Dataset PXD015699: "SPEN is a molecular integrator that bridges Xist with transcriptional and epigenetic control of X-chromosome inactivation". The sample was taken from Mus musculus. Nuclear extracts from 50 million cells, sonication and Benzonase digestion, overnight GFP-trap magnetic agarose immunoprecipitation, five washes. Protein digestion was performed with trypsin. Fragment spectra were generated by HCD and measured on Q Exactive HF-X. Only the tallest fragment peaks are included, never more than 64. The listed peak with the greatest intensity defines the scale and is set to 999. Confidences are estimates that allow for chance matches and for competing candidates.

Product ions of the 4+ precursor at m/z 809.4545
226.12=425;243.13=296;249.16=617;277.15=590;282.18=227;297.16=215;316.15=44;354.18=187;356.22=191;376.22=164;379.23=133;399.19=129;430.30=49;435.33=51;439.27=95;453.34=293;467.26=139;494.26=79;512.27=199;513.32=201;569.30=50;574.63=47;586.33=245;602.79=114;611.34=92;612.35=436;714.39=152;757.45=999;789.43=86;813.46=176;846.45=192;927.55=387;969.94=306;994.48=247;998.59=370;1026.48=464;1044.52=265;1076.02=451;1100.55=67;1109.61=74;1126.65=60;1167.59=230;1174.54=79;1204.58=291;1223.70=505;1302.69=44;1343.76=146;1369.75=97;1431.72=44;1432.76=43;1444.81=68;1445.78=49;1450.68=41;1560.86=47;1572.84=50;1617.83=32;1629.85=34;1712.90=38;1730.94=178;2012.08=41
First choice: ISVETISSLRGSITQGTPALPQAGIPTEALVK (confidence 0.90)
Calculated mass: 3233.7871 Da
Bonds covered: 9 of 31
Taxon: Mus musculus
Observed mass: 3233.789 Da
Stretches of unproven order: I1-I13, Q15-T17, P18-L20, G24-I25, P26-E28, A29-K32
Peak annotations:
282.18  b3-H2O
297.16  internal PQA
316.15  internal SVE
354.18  internal PQAG
379.23  y7++
399.19  internal PTEA
430.30  y4
467.26  internal PQAGI
512.27  b5-H2O
611.34  internal PTEALV
612.35  y12++
714.39  b14-NH3++
757.45  y7
927.55  y9
998.59  y10
1109.61  y11-NH3
1126.65  y11
1223.70  y12
1343.76  b13
1444.81  b14
1730.94  b17